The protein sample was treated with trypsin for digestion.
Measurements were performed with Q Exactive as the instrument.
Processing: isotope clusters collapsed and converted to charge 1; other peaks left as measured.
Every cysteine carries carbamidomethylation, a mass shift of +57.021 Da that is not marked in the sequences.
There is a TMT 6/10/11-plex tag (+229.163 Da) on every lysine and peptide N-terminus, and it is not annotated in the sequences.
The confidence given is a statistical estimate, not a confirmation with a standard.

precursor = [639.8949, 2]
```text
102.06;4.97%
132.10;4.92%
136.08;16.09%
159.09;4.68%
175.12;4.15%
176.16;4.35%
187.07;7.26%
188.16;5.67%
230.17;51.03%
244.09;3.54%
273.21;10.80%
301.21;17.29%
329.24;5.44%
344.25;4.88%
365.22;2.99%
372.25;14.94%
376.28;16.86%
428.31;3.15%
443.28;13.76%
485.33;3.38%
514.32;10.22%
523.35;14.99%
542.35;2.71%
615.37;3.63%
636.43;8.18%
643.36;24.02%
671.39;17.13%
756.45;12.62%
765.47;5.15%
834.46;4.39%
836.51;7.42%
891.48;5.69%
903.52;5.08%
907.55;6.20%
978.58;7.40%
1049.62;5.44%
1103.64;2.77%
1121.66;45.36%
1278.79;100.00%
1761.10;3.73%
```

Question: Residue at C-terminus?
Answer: Lysine (K).

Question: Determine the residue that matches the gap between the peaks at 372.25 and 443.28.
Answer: The separation is 71.03, consistent with alanine (A) at residue mass 71.04.

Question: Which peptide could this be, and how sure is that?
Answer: AAAAEIFK
Confidence in the match: secure, 99%

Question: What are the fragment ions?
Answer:
  102.06 imm(E)
  230.17 whole tag
  273.21 a1
  301.21 b1
  344.25 a2
  372.25 b2
  376.28 y1
  443.28 b3
  514.32 b4
  523.35 y2
  615.37 a5
  636.43 y3
  643.36 b5
  756.45 b6
  765.47 y4
  836.51 y5
  903.52 b7
  907.55 y6
  978.58 y7
  1278.79 p

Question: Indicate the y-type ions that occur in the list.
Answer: y1, y2, y3, y4, y5, y6 and y7.

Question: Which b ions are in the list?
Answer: b1, b2, b3, b4, b5, b6 and b7.